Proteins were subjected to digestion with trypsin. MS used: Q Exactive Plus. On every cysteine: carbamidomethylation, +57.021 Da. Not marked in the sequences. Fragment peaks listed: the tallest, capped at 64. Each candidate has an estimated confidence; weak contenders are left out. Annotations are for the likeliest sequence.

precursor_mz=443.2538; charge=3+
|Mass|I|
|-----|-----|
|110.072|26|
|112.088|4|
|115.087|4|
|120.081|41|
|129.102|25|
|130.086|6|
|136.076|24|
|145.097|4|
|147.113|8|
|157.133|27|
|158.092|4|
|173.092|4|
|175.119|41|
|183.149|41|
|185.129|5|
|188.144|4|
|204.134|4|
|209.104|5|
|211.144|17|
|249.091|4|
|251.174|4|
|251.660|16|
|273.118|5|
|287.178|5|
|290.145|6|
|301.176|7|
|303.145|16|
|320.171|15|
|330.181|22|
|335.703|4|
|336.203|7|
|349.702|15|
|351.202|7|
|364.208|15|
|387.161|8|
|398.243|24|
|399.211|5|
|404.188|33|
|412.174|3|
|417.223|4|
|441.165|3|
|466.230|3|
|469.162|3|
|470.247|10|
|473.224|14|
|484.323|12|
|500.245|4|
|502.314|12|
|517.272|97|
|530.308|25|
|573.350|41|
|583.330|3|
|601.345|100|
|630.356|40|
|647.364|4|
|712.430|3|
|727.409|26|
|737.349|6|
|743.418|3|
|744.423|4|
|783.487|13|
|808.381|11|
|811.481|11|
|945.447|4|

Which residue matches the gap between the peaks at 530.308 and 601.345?
The difference is 71.037, which corresponds to alanine (A), residue mass 71.037.

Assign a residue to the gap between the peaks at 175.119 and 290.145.
With a residue mass of 115.027, aspartate (D) matches the gap of 115.026.

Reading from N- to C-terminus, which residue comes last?
Arginine [R].

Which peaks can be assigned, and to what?
b5 = 601.35, y4 = 517.27, a5 = 573.35, PL-CO internal = 183.15, y1 = 175.12, y5 = 630.36, y3 = 404.19, y6 = 727.41, b4 = 530.31, immonium Y = 136.08, PL internal = 211.14, b2-NH3 = 303.15, y6(2+) = 364.21, b6(2+) = 349.70, b2 = 320.17, a7 = 783.49, a4 = 502.31, b7 = 811.48, y3-NH3 = 387.16, b5(2+) = 301.18, y2 = 290.15, b3-H2O = 399.21, y2-NH3 = 273.12, y4-NH3 = 500.25, y1-NH3 = 158.09, b3 = 417.22, immonium R-NH3 = 112.09, b5-H2O = 583.33

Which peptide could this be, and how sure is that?
YRPLAPIINDR
Certainty: firm, 99%
Further peaks fit a co-eluting peptide: AIVVHAGVDDFGK [z=3] - y1 = 147.11, b2 = 185.13, y2 = 204.13, y3 = 351.20, y4 = 466.23, y7 = 737.35, y8 = 808.38, y9 = 945.45